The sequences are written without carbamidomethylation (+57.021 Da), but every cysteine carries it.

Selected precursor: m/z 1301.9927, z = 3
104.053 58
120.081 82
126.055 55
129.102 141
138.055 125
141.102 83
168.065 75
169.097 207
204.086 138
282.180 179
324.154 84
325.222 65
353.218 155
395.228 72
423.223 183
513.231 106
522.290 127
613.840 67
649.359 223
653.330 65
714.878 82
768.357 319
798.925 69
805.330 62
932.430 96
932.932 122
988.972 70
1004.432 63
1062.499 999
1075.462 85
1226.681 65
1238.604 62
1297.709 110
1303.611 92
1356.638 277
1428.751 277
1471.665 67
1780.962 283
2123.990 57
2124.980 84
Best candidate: KLIGDPNLEFVAMPALAPPEVVMDPALAAQYEHDLE (fairly confident, 90%)
Formula: C177H275N41O54S2; Calculated monoisotopic mass: 3902.9474 Da; Precursor error: +2.3 ppm; Explained intensity: 76%; Bonds covered: 11 of 35; Protein match: GTP-binding nuclear protein Ran (RAN, P62826); Protein's organism: Homo sapiens; Neutral mass: 3902.956 Da; Order not shown by the fragments: K1-V11, P14-A15, L16-A17, P18-M23, P25-L27, A29-Q30, Y31-E32, H33-E36
Peak assignments:
104.053 → Imm-M
120.081 → Imm-F
141.102 → internal PA-CO
169.097 → internal PA
282.180 → internal PAL
324.154 → internal PPE
353.218 → internal PALA
423.223 → internal PPEV
513.231 → y(4)
522.290 → internal PPEVV
613.840 → b(11)++
649.359 → b(12)++
653.330 → internal PPEVVM
714.878 → b(13)++
798.925 → b(15)++
805.330 → y(6)
1004.432 → y(8)
1062.499 → y(19)++
1075.462 → y(9)
1226.681 → b(11)
1238.604 → y(23)++
1297.709 → b(12)
1356.638 → y(12)
1428.751 → b(13)
1471.665 → y(13)
1780.962 → b(17)
2123.990 → y(19)
2124.980 → y(19) isotope

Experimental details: Sampled organism(s): Homo sapiens. Conditions of this sample: method: strong cation exchange fractionation; extract: strong cation exchange peptide fraction; fraction: SCX fraction 5. Fragmentation: HCD.